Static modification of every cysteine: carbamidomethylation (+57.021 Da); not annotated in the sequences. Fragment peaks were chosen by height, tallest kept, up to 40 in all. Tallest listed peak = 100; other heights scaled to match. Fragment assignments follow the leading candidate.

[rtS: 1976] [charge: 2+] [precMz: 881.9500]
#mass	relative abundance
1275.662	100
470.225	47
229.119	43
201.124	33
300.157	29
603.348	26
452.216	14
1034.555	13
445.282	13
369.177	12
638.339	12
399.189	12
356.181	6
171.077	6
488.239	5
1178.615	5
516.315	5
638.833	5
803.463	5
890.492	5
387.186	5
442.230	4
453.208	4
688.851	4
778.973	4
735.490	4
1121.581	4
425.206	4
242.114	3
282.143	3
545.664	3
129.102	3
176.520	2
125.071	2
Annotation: 445.282 = y(4)+, 516.315 = y(5)+, 603.348 = y(6)+, 803.463 = y(8)+, 890.492 = y(9)+, 1034.555 = y(11)+, 1121.581 = y(12)+, 1178.615 = y(13)+, 1275.662 = y(14)+, 638.339 = y(14)++, 688.851 = y(15)++, 229.119 = b(2)+, 300.157 = b(3)+, 387.186 = b(4)+, 488.239 = b(5)+, 129.102 = y(1)-H2O+, 282.143 = b(3)-H2O+, 369.177 = b(4)-H2O+, 470.225 = b(5)-H2O+, 201.124 = a(2)+, 242.114 = int(PGS)
Possible peptides:
#1 DLASTPGSGSSSISAGLQK [very high]
Modifications: none | Share of listed intensity explained: 84% | Bonds covered: 12 of 18 | Protein match: Disabled homolog 2-interacting protein (DAB2IP, Q5VWQ8) | Residues: 666-684

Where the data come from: Organism of origin: Homo sapiens. Frag. method: HCD.